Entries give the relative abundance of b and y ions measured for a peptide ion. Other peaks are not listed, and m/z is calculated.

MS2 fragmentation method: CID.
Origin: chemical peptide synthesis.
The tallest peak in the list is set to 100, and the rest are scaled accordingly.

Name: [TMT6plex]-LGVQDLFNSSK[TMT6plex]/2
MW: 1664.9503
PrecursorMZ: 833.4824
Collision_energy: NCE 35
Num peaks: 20
343.25 13 b1
376.28 13 y1
400.28 14 b2
463.31 11 y2
499.34 21 b3
550.34 15 y3
627.40 18 b4
664.38 22 y4
742.43 100 b5
811.45 33 y5
855.51 18 b6
924.54 88 y6
1002.58 15 b7
1039.56 22 y7
1116.63 14 b8
1167.62 26 y8
1203.66 6 b9
1266.69 6 y9
1290.69 5 b10
1323.71 31 y10

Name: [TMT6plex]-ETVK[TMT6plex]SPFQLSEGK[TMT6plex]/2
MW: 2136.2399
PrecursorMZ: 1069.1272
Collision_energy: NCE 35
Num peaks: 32
359.21 6 b1
376.28 10 y1
433.30 33 y2
460.26 9 b2
559.33 8 b3
562.34 12 y3
624.37 2 b7²⁺
649.37 22 y4
688.40 9 b8²⁺
744.94 8 b9²⁺
762.46 23 y5
788.46 3 b10²⁺
789.97 16 y10²⁺
839.50 15 y11²⁺
852.98 12 b11²⁺
881.49 7 b12²⁺
890.51 100 y6
916.59 53 b4
1003.62 75 b5
1037.58 50 y7
1100.67 1 b6
1134.64 68 y8
1221.67 69 y9
1247.74 12 b7
1375.80 23 b8
1488.88 28 b9
1575.91 9 b10
1578.93 26 y10
1677.99 10 y11
1704.96 24 b11
1761.98 7 b12
1779.04 9 y12

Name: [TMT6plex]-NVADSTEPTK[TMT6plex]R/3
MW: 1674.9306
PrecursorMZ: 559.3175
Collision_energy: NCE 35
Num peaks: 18
175.12 2 y1
344.21 6 b1
365.74 49 y4²⁺
430.26 2 y5²⁺
443.28 4 b2
480.79 1 y6²⁺
514.32 4 b3
524.30 100 y7²⁺
532.38 3 y2
581.82 1 y8²⁺
617.34 4 y9²⁺
629.35 42 b4
666.87 5 y10²⁺
716.38 2 b5
730.48 3 y4
751.42 10 b10²⁺
817.43 2 b6
946.47 12 b7

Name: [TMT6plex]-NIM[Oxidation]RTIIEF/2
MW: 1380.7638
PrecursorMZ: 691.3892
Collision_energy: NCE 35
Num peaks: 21
295.13 3 y2
344.21 8 b1
380.72 4 b4²⁺
408.21 2 y3
431.24 4 b5²⁺
457.30 8 b2
463.24 3 y7²⁺
487.79 13 b6²⁺
521.30 2 y4
544.33 45 b7²⁺
604.33 8 b3
608.85 100 b8²⁺
622.34 1 y5
760.43 2 b4
778.45 3 y6
861.48 5 b5
925.48 4 y7
974.57 7 b6
1038.57 7 y8
1087.65 6 b7
1216.69 1 b8